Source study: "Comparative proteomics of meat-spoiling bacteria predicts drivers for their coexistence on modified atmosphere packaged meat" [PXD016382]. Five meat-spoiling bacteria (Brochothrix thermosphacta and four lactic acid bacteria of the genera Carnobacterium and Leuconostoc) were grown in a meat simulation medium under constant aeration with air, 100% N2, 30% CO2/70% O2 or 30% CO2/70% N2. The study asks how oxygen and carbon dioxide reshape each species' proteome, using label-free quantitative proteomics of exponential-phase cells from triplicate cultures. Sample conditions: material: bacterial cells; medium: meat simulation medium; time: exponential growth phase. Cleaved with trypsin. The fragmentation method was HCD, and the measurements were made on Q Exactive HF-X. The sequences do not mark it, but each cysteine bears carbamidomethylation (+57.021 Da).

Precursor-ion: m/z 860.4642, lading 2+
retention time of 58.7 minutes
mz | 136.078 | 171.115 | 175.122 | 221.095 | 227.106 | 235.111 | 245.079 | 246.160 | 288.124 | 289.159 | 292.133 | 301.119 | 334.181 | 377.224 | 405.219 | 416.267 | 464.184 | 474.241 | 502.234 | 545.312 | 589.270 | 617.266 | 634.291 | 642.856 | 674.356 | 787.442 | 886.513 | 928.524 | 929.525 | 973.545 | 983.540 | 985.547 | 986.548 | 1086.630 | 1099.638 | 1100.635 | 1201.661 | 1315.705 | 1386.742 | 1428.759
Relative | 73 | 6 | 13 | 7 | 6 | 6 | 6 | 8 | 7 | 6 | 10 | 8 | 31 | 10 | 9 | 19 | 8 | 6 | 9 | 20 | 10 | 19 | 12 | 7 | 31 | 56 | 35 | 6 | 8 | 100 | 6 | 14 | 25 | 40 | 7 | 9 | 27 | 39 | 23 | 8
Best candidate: IGYANDLSVLEEGLAR - 0.99
Chemical formula: C75H122N20O26
Error: +17.4 ppm
Explained intensity: 83%
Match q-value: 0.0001
Precursor neutral mass: 1718.914 Da
Order not shown by the fragments: I1-G2, G13-L14
Fragment assignments: y1 = 175.122, y2 = 246.160, y4 = 416.267, y5 = 545.312, y6 = 674.356, y7 = 787.442, y8 = 886.513, y9 = 973.545, y10 = 1086.630, y11 = 1201.661, y12 = 1315.705, y13 = 1386.742, b2 = 171.115, b3 = 334.181, b4 = 405.219, b6 = 634.291, b5-NH3 = 502.234, b6-NH3 = 617.266, a4 = 377.224, internal GY = 221.095, internal YA = 235.111, internal GYA = 292.133, internal AND = 301.119, internal YAND = 464.184, immonium Y = 136.078